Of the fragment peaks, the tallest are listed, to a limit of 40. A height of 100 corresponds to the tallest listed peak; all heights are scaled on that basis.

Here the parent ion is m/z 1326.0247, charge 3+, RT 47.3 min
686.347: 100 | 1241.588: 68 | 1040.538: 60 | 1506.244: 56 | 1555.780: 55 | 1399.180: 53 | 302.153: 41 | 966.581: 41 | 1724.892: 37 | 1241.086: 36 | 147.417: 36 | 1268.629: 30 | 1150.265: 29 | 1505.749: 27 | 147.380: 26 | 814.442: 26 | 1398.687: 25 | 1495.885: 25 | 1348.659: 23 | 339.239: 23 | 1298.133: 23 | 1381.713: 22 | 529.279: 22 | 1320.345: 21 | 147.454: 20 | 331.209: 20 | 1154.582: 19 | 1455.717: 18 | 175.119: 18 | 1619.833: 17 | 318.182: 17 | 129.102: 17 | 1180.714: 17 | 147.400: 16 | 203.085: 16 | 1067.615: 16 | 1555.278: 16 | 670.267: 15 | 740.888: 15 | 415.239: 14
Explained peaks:
- 175.119: y1 +R
- 331.209: y3 +GV
- 686.347: y6 +PEE
- 814.442: y7 +K
- 1040.538: y9 +PE
- 1154.582: y10 +N
- 1268.629: y11 +N
- 1381.713: y12 +L
- 740.888: y13++ +V
- 1241.086: y22++
- 1398.687: y25++ +TTL
- 1505.749: y27++ +TI
- 1555.278: y28++ +V
- 203.085: b2 +MA
- 302.153: b3 +V
- 415.239: b4 +L
- 529.279: b5 +N
- 966.581: b9
- 1067.615: b10 +T
- 1180.714: b11 +I
- 1495.885: b14 +TTL
- 1320.345: precursor-NH3+++
- 339.239: int PLK
- 670.267: int PENAEE
- 1241.588: y22++ isotope
- 1399.180: y25++ isotope
- 1506.244: y27++ isotope
- 1555.780: y28++ isotope
Best hit: MAVLNPLKVTITTLPENAEEMAEVLNNPEKPEEGVR, 99%
Chemical formula: C172H287N45O58S2; Calculated mass: 3975.0333 Da; Error: +4.8 ppm; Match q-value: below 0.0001; Species: Akkermansia muciniphila; Observed mass: 3975.052 Da

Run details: Source species: Akkermansia muciniphila ATCC BAA-835. Recorded for this sample: strain: MucT (ATCC BAA-835); material: cells; medium: basal medium; treatment: vehicle control; time: 12 h. The protease here was trypsin. MS2 spectra: HCD, acquired on Orbitrap Exploris 480.